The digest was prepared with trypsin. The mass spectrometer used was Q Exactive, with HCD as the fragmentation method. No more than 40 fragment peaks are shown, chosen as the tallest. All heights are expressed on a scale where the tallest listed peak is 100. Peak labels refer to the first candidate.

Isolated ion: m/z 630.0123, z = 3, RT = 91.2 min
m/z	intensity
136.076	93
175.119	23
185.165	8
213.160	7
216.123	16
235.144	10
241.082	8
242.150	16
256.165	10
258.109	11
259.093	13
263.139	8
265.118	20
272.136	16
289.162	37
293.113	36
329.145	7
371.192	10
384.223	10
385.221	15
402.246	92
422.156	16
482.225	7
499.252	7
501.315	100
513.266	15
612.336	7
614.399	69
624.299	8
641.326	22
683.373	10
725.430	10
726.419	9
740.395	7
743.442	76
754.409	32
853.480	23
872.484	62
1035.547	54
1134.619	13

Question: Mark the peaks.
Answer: y1 +R 175.119; y2 +N 289.162; y3 +L 402.246; y4 +V 501.315; y5 +L 614.399; y6 +E 743.442; y7 +E 872.484; y8 +Y 1035.547; y9 +V 1134.619; b3 +AAL 256.165; b4 +Q 384.223; b5 +E 513.266; b7 +AG 641.326; b8 +I 754.409; b9 +V 853.480; y2-NH3 272.136; y3-NH3 385.221; y6-H2O 725.430; y6-NH3 726.419; b7-NH3 624.299; IV-CO internal 185.165; IV internal 213.160; VY-CO internal 235.144; EE-H2O internal 241.082; LQ internal 242.150; QE internal 258.109; EE internal 259.093; VY internal 263.139; YE-CO internal 265.118; YE internal 293.113; QEA internal 329.145; LQE internal 371.192; YEE internal 422.156; imm Y 136.076

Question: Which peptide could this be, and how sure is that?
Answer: AALQEAGIVYEELVLNR (prob. 0.99)

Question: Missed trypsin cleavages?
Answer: None.

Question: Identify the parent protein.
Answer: Glutathione peroxidase (THSYN_16975, A0A2K8UAA4), residues 189 to 205.

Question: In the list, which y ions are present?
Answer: y1, y2, y3, y4, y5, y6, y7, y8 and y9.

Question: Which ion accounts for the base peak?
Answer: The peak at m/z 501.315 is y4: the last 4 residues (VLNR), charge 1+.